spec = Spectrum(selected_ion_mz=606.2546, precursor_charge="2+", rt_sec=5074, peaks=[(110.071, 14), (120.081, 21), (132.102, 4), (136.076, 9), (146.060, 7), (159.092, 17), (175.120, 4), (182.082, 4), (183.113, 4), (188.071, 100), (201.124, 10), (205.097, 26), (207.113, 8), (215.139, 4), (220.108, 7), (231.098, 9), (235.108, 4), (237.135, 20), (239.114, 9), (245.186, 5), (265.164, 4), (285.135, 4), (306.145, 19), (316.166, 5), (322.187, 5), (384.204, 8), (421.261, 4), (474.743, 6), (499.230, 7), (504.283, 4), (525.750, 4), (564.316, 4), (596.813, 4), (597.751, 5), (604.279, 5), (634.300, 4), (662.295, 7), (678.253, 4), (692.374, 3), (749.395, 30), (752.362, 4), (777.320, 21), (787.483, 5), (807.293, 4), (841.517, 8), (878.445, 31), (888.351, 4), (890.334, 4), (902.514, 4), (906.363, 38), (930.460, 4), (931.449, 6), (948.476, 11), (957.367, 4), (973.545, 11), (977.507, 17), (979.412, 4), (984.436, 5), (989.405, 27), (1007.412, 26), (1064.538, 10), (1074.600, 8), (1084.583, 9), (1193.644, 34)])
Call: VHFDYDETW
Conf.: 99%
Modified residues: none; Formula: C57H70N12O18; Precursor mass error: +1.3 ppm; Matched intensity: 38%; Bonds covered: 7 of 8; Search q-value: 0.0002; Protein's organism: Homo sapiens; Neutral mass: 1210.495 Da; Residues whose order the peaks leave open: V1-H2
Matched peaks:
205.097 → y1
306.145 → y2
237.135 → b2
384.204 → b3
499.230 → b4
662.295 → b5
777.320 → b6
906.363 → b7
1007.412 → b8
957.367 → y7-H2O
888.351 → b7-H2O
989.405 → b8-H2O
634.300 → a5
979.412 → a8
110.071 → immonium H
120.081 → immonium F
136.076 → immonium Y
159.092 → immonium W

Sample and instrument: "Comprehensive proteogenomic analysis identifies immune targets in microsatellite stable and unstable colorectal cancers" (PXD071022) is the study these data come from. The sample was obtained from Homo sapiens. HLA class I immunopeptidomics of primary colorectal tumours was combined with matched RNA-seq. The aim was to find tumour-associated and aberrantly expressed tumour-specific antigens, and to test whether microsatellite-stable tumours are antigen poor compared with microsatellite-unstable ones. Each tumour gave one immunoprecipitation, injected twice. Conditions of this sample: material: primary tumor tissue (colon); clinical group: colorectal adenocarcinoma; extract: HLA class I peptides (W6/32 immunoprecipitation). Note that the peptides were measured with no protease digestion. Acquisition was done on Orbitrap Ascend.